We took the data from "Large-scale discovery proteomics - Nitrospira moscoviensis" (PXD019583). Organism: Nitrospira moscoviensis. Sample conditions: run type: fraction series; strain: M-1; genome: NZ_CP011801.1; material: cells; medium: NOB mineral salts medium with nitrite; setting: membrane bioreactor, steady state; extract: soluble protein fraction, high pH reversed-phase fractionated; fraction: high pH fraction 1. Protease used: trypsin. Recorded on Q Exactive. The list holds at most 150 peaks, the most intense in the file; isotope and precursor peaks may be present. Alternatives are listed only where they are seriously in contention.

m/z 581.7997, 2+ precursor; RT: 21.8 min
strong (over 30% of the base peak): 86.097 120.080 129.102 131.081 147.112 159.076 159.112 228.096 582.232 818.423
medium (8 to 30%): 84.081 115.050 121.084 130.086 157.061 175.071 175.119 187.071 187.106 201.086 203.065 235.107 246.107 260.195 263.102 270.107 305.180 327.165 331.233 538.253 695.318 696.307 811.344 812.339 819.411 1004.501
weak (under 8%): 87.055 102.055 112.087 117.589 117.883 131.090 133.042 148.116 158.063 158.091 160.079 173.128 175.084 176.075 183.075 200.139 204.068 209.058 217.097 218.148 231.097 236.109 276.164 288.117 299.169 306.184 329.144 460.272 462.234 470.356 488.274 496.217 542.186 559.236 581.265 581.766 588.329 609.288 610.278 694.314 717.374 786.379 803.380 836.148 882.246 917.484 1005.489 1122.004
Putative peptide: SASVTEQEALK
Assignment confidence: almost certain
Mods: none | Protein match: Membrane-bound serine protease (NITMOv2_0376, A0A0K2G882) | Residues: 184-194 | Residues whose order the peaks leave open: S1-A2
Fragment assignments:
- immonium K-NH3, 84.081
- immonium L/I, 86.097
- immonium E, 102.055
- y1-H2O, 129.102
- y1-NH3, 130.086
- a2, 131.081
- y1-NH3 isotope, 131.090
- y1, 147.112
- y1 isotope, 148.116
- b2, 159.076
- b2 isotope, 160.079
- b3-H2O, 228.096
- b3, 246.107
- y2, 260.195
- b4-H2O, 327.165
- int QEA, 329.144
- y3, 331.233
- y4, 460.272
- y5, 588.329
- y6, 717.374
- y7, 818.423
- y8, 917.484